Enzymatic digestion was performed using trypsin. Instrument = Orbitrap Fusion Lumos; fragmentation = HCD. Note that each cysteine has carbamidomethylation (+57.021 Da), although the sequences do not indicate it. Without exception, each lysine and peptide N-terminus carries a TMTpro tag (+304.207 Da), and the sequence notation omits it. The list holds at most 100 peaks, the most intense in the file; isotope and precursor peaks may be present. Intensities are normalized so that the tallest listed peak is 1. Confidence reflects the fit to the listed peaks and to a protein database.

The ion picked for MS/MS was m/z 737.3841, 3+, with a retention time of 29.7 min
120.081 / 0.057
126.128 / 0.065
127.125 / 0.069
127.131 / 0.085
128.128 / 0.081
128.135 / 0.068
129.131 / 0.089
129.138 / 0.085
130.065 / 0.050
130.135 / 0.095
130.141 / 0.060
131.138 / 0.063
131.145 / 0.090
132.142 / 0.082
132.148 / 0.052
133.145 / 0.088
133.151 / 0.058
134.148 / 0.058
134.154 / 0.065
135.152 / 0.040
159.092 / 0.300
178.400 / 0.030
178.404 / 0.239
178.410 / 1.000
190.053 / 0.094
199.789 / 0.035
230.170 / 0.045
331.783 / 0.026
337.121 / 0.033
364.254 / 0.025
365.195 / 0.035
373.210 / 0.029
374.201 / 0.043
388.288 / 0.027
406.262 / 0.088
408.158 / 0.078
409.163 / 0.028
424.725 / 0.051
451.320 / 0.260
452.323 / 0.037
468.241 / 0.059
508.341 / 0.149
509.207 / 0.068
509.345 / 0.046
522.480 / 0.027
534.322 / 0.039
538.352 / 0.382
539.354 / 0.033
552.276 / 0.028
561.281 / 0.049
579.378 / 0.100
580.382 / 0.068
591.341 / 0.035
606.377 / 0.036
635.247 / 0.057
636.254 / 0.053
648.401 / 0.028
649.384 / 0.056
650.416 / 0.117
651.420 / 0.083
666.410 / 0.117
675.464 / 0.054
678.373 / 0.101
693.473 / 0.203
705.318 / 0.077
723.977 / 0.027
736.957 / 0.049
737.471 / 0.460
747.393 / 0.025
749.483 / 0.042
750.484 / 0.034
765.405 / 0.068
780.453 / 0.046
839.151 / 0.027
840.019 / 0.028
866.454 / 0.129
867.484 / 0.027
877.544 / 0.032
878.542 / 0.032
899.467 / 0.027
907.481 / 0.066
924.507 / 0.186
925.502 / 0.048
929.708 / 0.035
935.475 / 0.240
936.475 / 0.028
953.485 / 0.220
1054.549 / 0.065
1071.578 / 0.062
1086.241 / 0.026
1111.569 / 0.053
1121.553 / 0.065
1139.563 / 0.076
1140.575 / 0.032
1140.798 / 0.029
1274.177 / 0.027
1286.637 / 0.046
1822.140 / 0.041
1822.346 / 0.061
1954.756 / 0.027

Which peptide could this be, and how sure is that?
TQGSSTSWFGSNQSK 0.99

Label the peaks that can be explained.
- imm(F), 120.081
- tag reporter, 126.128
- tag reporter, 127.125
- tag reporter, 127.131
- tag reporter, 128.128
- tag reporter, 128.135
- tag reporter, 129.131
- tag reporter, 129.138
- tag reporter, 130.135
- tag reporter, 130.141
- tag reporter, 131.138
- tag reporter, 131.145
- tag reporter, 132.142
- tag reporter, 132.148
- tag reporter, 133.145
- tag reporter, 133.151
- tag reporter, 134.148
- tag reporter, 134.154
- tag reporter, 135.152
- imm(W), 159.092
- b(1), 406.262
- y(1), 451.320
- y(1) isotope, 452.323
- b(2), 534.322
- y(2), 538.352
- y(2) isotope, 539.354
- b(3), 591.341
- y(3)-18, 648.401
- y(3)-17, 649.384
- y(3), 666.410
- b(4), 678.373
- b(5)-18, 747.393
- b(5), 765.405
- y(4), 780.453
- b(6), 866.454
- y(5), 867.484
- y(6)-17, 907.481
- y(6), 924.507
- y(6) isotope, 925.502
- b(7)-18, 935.475
- b(7)-18 isotope, 936.475
- b(7), 953.485
- y(7)-17, 1054.549
- y(7), 1071.578
- a(8), 1111.569
- b(8)-18, 1121.553
- b(8), 1139.563
- b(8) isotope, 1140.575
- b(9), 1286.637